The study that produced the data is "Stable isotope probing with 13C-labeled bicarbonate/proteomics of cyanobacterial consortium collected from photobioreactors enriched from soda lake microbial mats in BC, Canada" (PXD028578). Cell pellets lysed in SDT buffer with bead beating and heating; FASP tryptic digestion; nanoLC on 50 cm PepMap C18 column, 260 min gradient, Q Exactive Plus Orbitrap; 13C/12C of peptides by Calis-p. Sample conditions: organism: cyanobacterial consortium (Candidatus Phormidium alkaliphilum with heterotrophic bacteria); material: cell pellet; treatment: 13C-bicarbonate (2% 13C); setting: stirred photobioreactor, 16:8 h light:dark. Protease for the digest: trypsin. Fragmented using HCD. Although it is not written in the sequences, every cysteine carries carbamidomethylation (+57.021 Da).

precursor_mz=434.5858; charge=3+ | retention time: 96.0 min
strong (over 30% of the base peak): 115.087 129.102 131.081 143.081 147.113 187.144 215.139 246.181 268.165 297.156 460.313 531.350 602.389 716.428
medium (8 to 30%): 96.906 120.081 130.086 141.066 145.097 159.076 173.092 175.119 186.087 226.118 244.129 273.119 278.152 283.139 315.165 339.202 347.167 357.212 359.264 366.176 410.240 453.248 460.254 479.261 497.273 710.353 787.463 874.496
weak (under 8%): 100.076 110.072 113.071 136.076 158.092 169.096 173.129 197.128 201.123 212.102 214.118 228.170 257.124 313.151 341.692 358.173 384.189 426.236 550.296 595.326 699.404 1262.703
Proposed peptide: AAATISANAATIVK (prob. 0.99)
PTMs: none; Molecular formula: C56H100N16O19; Error: +0.4 ppm; Backbone bonds with an ion: 12 of 13; Order not fixed by the main ion series: none
Annotated peaks: 115.087 is a2+; 129.102 is y1-H2O+; 130.086 is y1-NH3+; 131.081 is int(SA-CO); 141.066 is int(SA-H2O); 143.081 is b2+; 145.097 is int(AT-CO); 147.113 is y1+; 158.092 is int(AN-CO); 159.076 is int(SA); 173.092 is int(AT); 173.129 is int(IS-CO); 186.087 is int(AN); 187.144 is int(TI-CO); 197.128 is int(TI-H2O); 201.123 is int(IS); 214.118 is b3+; 215.139 is int(TI); 226.118 is int(AAT-H2O); 228.170 is y2-H2O+; 244.129 is int(AAT); 246.181 is y2+; 257.124 is int(ANA); 273.119 is int(SAN); 297.156 is b4-H2O+; 315.165 is b4+; 357.212 is int(AATI); 358.173 is int(NAAT); 359.264 is y3+; 410.240 is b5-H2O+; 460.313 is y4+; 497.273 is b6-H2O+; 531.350 is y5+; 602.389 is y6+; 699.404 is y7-NH3+; 716.428 is y7+; 787.463 is y8+; 874.496 is y9+